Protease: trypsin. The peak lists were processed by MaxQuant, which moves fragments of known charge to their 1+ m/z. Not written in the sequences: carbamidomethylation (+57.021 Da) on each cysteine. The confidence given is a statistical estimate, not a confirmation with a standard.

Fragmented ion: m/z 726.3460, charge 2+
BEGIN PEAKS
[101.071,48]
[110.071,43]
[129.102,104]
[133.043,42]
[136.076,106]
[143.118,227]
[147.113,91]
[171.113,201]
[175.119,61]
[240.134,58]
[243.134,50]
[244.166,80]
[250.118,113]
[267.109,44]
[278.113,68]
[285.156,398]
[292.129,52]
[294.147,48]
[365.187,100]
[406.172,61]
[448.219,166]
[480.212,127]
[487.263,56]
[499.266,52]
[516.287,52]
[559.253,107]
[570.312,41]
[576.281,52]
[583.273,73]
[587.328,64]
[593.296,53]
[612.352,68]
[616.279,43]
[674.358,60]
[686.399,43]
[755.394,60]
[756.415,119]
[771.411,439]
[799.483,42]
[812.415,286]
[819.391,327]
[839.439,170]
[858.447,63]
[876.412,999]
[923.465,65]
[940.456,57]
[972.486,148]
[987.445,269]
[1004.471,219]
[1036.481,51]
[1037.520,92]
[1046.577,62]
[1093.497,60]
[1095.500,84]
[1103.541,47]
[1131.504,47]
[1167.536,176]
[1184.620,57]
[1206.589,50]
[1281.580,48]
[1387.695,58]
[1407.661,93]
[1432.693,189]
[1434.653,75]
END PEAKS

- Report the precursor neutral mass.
  1450.677 Da [(m/z − 1.00728) × 2].

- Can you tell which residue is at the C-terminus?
  Lysine [K].

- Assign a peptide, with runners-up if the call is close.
  1. GLNYQGPELDAM[Oxidation]K | 99%

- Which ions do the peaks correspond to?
  101.071  imm Q
129.102  y1-H2O+
136.076  imm Y
143.118  a2+
147.113  y1+
171.113  b2+
243.134  EL internal
250.118  NY-CO internal
278.113  NY internal
285.156  b3+
292.129  YQ internal
294.147  y2+
365.187  y3+
406.172  NYQ internal
448.219  b4+
480.212  y4+
559.253  b5-NH3+
576.281  b5+
593.296  y5+
755.394  y7-CH4SO+
812.415  y8-CH4SO+
819.391  y7+
876.412  y8+
972.486  b9+
987.445  y9-NH3+
1004.471  y9+
1103.541  y10-CH4SO+
1167.536  y10+
1281.580  y11+

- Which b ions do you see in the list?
  b2, b3, b4, b5 and b9.

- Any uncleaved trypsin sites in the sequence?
  It has none.

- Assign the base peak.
  The identity of the m/z 876.412 peak is y8+: the last 8 residues (GPELDAMK), charge 1+.